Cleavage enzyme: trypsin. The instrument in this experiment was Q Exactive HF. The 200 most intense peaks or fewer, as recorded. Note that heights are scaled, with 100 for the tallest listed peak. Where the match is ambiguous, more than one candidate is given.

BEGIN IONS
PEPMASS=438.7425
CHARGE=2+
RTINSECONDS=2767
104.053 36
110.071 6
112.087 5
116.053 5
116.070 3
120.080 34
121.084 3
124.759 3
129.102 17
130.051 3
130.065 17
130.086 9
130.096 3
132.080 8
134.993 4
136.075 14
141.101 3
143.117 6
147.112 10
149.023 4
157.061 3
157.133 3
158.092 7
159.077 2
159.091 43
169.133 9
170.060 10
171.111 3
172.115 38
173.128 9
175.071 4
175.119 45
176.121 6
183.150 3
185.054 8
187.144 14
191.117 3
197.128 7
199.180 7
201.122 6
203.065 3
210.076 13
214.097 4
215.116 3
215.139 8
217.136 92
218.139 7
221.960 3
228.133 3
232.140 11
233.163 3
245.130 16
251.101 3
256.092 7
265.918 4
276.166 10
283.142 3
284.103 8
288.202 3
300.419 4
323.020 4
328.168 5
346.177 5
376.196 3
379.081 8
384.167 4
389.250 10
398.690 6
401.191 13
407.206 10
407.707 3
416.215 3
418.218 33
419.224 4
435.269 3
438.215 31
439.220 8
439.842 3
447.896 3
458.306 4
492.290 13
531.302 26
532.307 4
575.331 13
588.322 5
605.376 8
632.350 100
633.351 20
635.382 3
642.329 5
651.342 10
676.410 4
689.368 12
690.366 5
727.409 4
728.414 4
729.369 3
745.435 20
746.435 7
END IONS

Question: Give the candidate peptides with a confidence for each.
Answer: MLTIWGR (99%)

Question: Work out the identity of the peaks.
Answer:
immonium M: 104.053
immonium R-NH3: 112.087
y1-NH3: 158.092
immonium W: 159.091
y1: 175.119
y1 iso1: 176.121
int. LT-CO: 187.144
int. LT-H2O: 197.128
y2-NH3: 215.116
int. LT: 215.139
a2: 217.136
a2 iso1: 218.139
y2: 232.140
b2: 245.130
b3-H2O: 328.168
b3: 346.177
y3-NH3: 401.191
y3: 418.218
y3 iso1: 419.224
y4: 531.302
y4 iso1: 532.307
y5: 632.350
y5 iso1: 633.351
y6: 745.435
y6 iso1: 746.435

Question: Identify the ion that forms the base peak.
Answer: m/z 632.350 is due to y5, that is, the last 5 residues (TIWGR), charge 1+.